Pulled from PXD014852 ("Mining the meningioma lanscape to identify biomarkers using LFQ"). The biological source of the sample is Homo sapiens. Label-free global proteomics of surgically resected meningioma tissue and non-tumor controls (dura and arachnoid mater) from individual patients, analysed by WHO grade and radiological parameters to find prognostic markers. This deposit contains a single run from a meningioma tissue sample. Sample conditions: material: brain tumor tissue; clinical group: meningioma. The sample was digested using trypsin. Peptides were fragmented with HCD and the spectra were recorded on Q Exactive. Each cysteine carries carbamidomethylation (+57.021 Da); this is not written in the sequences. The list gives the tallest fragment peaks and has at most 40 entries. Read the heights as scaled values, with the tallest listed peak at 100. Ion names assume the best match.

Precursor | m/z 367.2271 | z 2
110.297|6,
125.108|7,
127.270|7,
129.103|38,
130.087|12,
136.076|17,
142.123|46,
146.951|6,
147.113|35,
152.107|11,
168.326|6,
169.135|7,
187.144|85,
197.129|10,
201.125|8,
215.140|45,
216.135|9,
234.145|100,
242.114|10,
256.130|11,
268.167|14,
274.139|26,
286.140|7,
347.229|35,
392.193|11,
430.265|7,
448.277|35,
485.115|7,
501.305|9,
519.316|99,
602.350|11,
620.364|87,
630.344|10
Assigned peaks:
y(1): 147.113
y(2): 234.145
y(3): 347.229
y(4): 448.277
y(5): 519.316
y(6): 620.364
b(2): 215.140
y(1)-H2O: 129.103
y(1)-NH3: 130.087
y(2)-H2O: 216.135
y(4)-H2O: 430.265
y(5)-H2O: 501.305
y(6)-H2O: 602.350
b(2)-H2O: 197.129
b(3)-H2O: 268.167
a(2): 187.144
internal LS: 201.125
internal TAT-H2O: 256.130
internal TAT: 274.139
Top hit: LTATLSK
Estimated probability: 99%
Could also be: nothing close
Modifications: none
Molecular formula: C32H60N8O11
Calculated mass: 732.4382 Da
Precursor mass error: +2.0 ppm
Matched intensity: 81%
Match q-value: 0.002
From protein: Immunoglobulin heavy constant alpha 1 (IGHA1, P01876)